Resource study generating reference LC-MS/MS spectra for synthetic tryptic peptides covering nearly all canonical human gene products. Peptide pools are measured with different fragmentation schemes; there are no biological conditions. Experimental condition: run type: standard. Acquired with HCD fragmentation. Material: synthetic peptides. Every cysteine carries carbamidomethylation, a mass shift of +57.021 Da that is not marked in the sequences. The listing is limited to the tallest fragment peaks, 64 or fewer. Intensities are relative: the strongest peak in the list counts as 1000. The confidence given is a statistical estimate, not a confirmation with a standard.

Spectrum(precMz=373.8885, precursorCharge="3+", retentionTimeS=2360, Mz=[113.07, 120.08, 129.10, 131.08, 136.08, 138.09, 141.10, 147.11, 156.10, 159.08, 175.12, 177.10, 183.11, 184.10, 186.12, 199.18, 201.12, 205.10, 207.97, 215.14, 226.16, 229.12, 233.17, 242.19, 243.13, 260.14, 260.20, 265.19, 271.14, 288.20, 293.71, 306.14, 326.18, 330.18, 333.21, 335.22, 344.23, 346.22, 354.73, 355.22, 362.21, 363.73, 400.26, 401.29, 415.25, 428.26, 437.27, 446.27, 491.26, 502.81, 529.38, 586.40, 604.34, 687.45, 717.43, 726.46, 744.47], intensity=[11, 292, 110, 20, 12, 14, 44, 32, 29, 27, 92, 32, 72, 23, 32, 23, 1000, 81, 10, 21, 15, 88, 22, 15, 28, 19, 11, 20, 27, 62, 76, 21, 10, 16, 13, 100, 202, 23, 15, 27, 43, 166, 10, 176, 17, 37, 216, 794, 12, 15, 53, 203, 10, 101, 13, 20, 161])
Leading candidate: DLFGTGKLIR (prob. 99%)
Modifications: none
Chemical formula: C51H86N14O14
Calculated mass: 1118.6448 Da
Share of listed intensity explained: 84%
Bonds covered: 8 of 9
Peak identities: 175.12 y1, 288.20 y2, 401.29 y3, 529.38 y4, 265.19 y4(2+), 586.40 y5, 293.71 y5(2+), 687.45 y6, 344.23 y6(2+), 744.47 y7, 446.27 y8(2+), 229.12 b2, 335.22 y6-H2O(2+), 726.46 y7-H2O, 363.73 y7-H2O(2+), 437.27 y8-H2O(2+), 201.12 a2, 131.08 GT-CO internal, 159.08 GT internal, 177.10 FG-CO internal, 186.12 GK internal, 205.10 FG internal, 242.19 KL internal, 306.14 FGT internal, 120.08 F immonium